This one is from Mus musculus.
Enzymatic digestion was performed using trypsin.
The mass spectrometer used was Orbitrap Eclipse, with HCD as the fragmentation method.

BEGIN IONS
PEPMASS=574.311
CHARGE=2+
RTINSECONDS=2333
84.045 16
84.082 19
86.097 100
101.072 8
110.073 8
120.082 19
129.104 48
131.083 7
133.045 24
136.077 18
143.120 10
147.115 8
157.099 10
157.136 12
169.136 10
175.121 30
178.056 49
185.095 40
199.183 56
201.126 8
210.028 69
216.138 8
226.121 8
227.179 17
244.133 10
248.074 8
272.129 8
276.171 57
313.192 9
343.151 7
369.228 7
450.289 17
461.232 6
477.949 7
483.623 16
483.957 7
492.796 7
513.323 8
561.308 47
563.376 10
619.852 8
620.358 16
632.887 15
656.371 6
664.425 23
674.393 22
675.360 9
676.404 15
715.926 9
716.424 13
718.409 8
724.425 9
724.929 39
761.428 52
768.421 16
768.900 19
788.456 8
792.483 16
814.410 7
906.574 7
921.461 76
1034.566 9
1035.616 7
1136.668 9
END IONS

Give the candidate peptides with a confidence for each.
1) LLC(+57.02)SLGIDTR (0.99)

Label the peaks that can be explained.
175.121 -> y1, 276.171 -> y2, 561.308 -> y5, 674.393 -> y6, 761.428 -> y7, 921.461 -> y8, 461.232 -> y8²⁺, 227.179 -> b2, 199.183 -> a2, 86.097 -> immonium L/I, 133.045 -> immonium C(cam)

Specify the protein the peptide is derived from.
Aftiphilin (Aftph, Q80WT5), residues 723 to 732.

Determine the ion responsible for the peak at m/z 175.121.
The peak at m/z 175.121 belongs to y1, i.e. the last residue (R), charge 1+.

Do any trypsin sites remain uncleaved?
The peptide contains none.

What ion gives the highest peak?
m/z 86.097 is immonium L/I: the immonium ion of leucine or isoleucine.